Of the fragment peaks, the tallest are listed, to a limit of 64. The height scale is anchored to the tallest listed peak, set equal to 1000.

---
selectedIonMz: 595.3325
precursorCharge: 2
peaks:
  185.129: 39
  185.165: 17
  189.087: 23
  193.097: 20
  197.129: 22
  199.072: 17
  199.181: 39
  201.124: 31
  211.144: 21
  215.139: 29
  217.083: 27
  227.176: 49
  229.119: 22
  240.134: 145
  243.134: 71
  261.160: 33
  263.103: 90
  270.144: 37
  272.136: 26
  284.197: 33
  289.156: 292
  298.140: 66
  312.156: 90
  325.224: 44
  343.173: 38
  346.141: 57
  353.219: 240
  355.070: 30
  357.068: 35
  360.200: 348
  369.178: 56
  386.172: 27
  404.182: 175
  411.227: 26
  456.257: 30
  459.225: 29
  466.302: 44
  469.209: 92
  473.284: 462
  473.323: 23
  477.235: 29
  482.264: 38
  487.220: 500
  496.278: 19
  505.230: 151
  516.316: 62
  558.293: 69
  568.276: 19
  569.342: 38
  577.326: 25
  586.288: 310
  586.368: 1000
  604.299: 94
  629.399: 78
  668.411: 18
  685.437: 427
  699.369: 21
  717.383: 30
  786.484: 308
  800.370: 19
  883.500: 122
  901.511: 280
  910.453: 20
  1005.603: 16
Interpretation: (+27.99)-LFDTVLIANR
Assignment confidence: fairly high, 90%
Runners-up: none in contention
Modifications: formylation on the N-terminus
Calculated mass: 1188.6503 Da
Error: +0.1 ppm
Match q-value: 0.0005
Taxon: Saccharomyces cerevisiae
Residues whose order the peaks leave open: L1-F2, N9-R10
Peak annotations: int(IA) = 185.129, int(DT-CO) = 189.087, int(DT-H2O) = 199.072, int(LI-CO) = 199.181, int(TV) = 201.124, int(DT) = 217.083, int(LI) = 227.176, a2+ = 261.160, int(FD) = 263.103, y2-NH3+ = 272.136, b2+ = 289.156, y3-NH3+ = 343.173, y3+ = 360.200, b3-H2O+ = 386.172, b3+ = 404.182, y4-NH3+ = 456.257, y4+ = 473.284, a4+ = 477.235, b4-H2O+ = 487.220, b4+ = 505.230, y5-NH3+ = 569.342, b5-H2O+ = 586.288, y5+ = 586.368, b5+ = 604.299, y6-NH3+ = 668.411, y6+ = 685.437, b6-H2O+ = 699.369, b6+ = 717.383, y7+ = 786.484, b8-H2O+ = 883.500, b8+ = 901.511

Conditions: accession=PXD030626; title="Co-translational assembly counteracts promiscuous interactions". organism=Saccharomyces cerevisiae. Strep-Tactin affinity pull-down eluates reduced (TCEP), alkylated (IAA), S-trap tryptic digestion, OASIS desalting; nano-LC C18 (50 cm) 90 min gradient, data-dependent HCD on Orbitrap Fusion Lumos. The sample: material: affinity pull-down eluate. Enzyme: trypsin. Instrument = Orbitrap Fusion Lumos. The peak lists were processed by MaxQuant, which moves fragments of known charge to their 1+ m/z.